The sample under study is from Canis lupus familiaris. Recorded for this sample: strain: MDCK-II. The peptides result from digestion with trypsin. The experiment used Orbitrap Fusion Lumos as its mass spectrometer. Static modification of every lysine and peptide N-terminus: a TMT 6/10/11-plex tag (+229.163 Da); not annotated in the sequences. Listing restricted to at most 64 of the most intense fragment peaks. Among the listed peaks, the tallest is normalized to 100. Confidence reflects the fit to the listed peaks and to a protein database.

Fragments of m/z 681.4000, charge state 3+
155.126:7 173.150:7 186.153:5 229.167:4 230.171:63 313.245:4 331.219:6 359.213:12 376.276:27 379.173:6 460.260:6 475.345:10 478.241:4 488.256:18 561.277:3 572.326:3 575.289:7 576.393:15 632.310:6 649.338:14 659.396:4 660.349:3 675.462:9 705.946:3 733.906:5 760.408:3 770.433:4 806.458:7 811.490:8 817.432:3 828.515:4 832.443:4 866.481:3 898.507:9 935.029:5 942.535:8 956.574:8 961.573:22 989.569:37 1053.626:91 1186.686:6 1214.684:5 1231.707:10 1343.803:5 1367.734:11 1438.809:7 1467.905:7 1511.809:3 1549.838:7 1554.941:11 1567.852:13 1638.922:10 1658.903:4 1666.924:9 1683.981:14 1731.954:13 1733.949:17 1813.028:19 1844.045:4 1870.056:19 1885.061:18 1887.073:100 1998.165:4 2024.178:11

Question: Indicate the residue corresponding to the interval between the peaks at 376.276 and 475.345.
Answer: Gap: 99.069 | Match: valine (V) | Residue mass: 99.068

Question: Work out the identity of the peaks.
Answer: y1 +K (376.28), y2 +V (475.35), y3 +T (576.39), y4 +V (675.46), y5 +H(ox) (828.52), y7 +GA (956.57), y8 +P (1053.63), y9(2+) +K (705.95), y10 +G (1467.91), y11 +S (1554.94), y12 +E (1683.98), b1 +E (359.21), b2 +E (488.26), b3 +S (575.29), b4 +G (632.31), b5 +K (989.57), b7(2+) +PG (572.33), b8 +A (1214.68), b9 +H(ox) (1367.73), b10(2+) +V (733.91), b11 +T (1567.85), b12 +V (1666.92), y5-NH3 (811.49), b11-H2O (1549.84), a1 (331.22), a2 (460.26), a5 (961.57), a8 (1186.69), a12 (1638.92), int PGAH(ox) (379.17), int PGAH(ox)V (478.24), tag ion (230.17)

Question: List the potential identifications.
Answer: EESGKPGAH(ox)VTVK
Est. probability: 90%

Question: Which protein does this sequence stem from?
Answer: Heterogeneous nuclear ribonucleoproteins A2/B1 (HNRNPA2B1, A0A8C0QGK5), residues 100 to 112.

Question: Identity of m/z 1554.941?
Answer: m/z 1554.941: y11, the last 11 residues (SGKPGAHVTVK), charge 1+.